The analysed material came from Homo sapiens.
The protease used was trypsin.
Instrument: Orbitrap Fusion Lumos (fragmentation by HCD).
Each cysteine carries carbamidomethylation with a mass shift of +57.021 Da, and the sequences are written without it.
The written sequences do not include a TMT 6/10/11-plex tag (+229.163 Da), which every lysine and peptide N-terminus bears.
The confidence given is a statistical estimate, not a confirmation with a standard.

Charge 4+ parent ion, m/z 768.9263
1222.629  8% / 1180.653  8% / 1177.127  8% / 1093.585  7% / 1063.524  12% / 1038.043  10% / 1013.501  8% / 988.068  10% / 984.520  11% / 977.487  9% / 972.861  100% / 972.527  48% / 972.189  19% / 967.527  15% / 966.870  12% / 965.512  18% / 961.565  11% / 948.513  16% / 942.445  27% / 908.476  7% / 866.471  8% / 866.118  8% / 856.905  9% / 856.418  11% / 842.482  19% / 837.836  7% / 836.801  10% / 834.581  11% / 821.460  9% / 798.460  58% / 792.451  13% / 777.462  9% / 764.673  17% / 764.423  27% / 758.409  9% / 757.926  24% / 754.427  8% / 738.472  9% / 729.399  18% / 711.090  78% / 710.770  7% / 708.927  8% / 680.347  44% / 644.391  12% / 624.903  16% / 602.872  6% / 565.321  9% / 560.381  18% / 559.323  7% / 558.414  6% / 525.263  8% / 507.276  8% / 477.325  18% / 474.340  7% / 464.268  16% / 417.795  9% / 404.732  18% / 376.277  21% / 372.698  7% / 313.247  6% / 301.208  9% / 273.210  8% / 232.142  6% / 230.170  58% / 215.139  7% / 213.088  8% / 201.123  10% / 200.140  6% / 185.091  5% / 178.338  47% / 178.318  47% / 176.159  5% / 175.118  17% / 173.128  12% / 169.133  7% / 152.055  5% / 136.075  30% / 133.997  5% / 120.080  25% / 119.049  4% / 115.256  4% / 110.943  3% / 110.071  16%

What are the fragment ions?
imm F at 120.080, imm Y at 136.075, tag ion at 230.170, a_1 at 273.210, b_1 at 301.208, y_1 at 376.277, y_3^2+ at 417.795, b_2 at 464.268, y_4^2+ at 474.340, y_2 at 477.325, y_6^2+ at 560.381, b_3 at 565.321, y_7^2+ at 624.903, y_13^3+ at 644.391, b_4 at 680.347, y_15^3+ at 711.090, y_9^2+ at 738.472, p-H2O^4+ at 764.423, p-NH3^4+ at 764.673, y_17^3+ at 798.460, y_3 at 834.581, y_18^3+ at 836.801, b_13^2+ at 856.418, b_19^3+ at 866.118, b_6 at 942.445, b_15^2+ at 977.487, b_17^2+ at 1063.524

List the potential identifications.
{"AYTN[Deamidated]FDAERDALNIETAIKTK": "confident, 99%"}

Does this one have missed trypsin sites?
Missed after R9 and K19; count 2.

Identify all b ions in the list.
b1, b2, b3, b4, b6, b13, b15, b17 and b19.

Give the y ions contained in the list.
y1, y2, y3, y4, y6, y7, y9, y13, y15, y17 and y18.

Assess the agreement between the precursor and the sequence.
The calculated value is m/z 768.9260, and the resulting error is +0.4 ppm.